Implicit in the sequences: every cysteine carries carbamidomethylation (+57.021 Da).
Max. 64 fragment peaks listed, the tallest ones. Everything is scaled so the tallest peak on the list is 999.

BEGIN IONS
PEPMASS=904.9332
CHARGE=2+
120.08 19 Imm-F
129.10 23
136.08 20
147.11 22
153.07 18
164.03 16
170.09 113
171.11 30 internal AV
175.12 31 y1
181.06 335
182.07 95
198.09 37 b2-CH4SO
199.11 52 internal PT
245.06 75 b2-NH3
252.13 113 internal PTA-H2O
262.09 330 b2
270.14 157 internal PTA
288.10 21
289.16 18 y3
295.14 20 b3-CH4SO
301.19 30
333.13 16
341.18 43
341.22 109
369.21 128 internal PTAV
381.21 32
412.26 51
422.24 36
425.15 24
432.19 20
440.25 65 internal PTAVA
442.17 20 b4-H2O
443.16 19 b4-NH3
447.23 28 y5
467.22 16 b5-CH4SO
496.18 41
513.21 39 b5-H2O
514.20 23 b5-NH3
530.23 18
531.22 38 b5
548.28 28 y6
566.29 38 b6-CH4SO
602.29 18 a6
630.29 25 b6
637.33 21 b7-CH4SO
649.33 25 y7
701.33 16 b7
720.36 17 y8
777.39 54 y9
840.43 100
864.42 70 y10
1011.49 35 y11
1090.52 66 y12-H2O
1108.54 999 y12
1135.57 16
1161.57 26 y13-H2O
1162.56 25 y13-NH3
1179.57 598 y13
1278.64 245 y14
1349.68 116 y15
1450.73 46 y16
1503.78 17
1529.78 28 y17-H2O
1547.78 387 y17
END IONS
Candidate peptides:
1) NM(ox)PTAVAPFSGATTGTGGR | confident
Mods: oxidation on M2
Chemical formula: C75H121N23O27S
Calculated mass: 1807.8523 Da
Share of listed intensity explained: 77%
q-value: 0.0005
Measured neutral mass: 1807.852 Da
Termini: one end was not made by the enzyme

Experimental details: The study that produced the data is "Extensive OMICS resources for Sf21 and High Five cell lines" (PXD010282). Species in the dataset: Spodoptera frugiperda and Trichoplusia ni. Sample details: strain: Sf21; material: cells; extract: tryptic peptides, high pH reversed-phase prefractionated; method: MaxQuant Andromeda peak list, HCD FTMS. The digestion used trypsin. The software merged each recognised isotope cluster into one peak at charge 1.